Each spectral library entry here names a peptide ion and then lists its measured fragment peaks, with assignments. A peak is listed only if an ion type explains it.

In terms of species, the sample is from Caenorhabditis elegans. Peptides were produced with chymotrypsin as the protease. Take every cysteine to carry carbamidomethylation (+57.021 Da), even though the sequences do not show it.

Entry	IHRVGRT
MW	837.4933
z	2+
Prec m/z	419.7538
peak,MZ,Intensity,ion
1,110.071,15,immonium H
2,112.087,5,immonium R-17
3,223.155,11,a2
4,251.150,25,b2
5,407.252,8,b3
6,410.750,7,prec-18(2+)
7,432.257,25,y4
8,563.342,5,b5
9,571.331,36,y5-17
10,588.358,10,y5
11,702.417,8,b6-17
12,708.390,100,y6-17
13,719.443,14,b6
14,725.417,20,y6
Confidence in the match: secure

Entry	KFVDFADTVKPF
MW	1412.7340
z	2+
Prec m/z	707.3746
peak,MZ,Intensity,ion
1,166.086,7,y1
2,173.128,3,TV-28 internal
3,201.123,5,TV internal
4,217.083,5,DT internal
5,226.155,5,KP internal
6,263.103,7,DF internal
7,263.139,100,y2
8,276.171,8,b2
9,334.140,8,DFA internal
10,347.245,4,a3
11,357.229,8,b3-18
12,362.171,5,FVD internal
13,375.240,10,b3
14,391.235,13,y3
15,433.208,3,VDFA internal
16,435.190,3,FADT internal
17,449.168,6,DFAD internal
18,473.240,3,b4-17
19,490.267,9,b4
20,637.336,8,b5
21,823.401,13,b7
22,906.437,11,b8-18
23,924.452,15,b8
24,995.522,5,a9
25,1005.510,5,b9-18
26,1023.517,15,b9
27,1151.613,4,b10
Confidence in the match: secure